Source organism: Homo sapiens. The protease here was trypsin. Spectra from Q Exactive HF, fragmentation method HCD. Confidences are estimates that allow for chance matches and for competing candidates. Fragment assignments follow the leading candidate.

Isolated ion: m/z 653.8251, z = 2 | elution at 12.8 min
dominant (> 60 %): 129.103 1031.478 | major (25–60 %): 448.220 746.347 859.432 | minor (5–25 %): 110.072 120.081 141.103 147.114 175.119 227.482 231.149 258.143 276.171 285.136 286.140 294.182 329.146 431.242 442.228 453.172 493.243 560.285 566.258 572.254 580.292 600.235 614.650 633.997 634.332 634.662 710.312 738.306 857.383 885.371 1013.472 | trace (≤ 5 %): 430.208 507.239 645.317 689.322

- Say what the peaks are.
  * 147.114 = y1 +K
* 294.182 = y2 +F
* 431.242 = y3 +H
* 560.285 = y4 +E
* 689.322 = y5 +E
* 746.347 = y6 +G
* 859.432 = y7 +L
* 1031.478 = y8 +D(cam)
* 580.292 = y9++ +K
* 276.171 = b2 +FK
* 448.220 = b3 +D(cam)
* 1013.472 = b8
* 507.239 = b8++
* 129.103 = y1-H2O
* 430.208 = b3-H2O
* 572.254 = b9-NH3++
* 645.317 = precursor-NH3++
* 258.143 = int. D(cam)L-CO
* 285.136 = int. HF
* 286.140 = int. D(cam)L
* 453.172 = int. GEEH
* 110.072 = Imm-H
* 120.081 = Imm-F

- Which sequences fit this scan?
  FKD(cam)LGEEHFK
Assignment confidence: probable, 90%
Runners-up: none close

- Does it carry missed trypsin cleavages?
  1, namely after K2.

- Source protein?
  Albumin (ALB, P02769, Bos taurus), residues 35 to 44.

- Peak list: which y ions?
  y1, y2, y3, y4, y5, y6, y7, y8 and y9.

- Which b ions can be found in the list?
  b2, b3 and b8.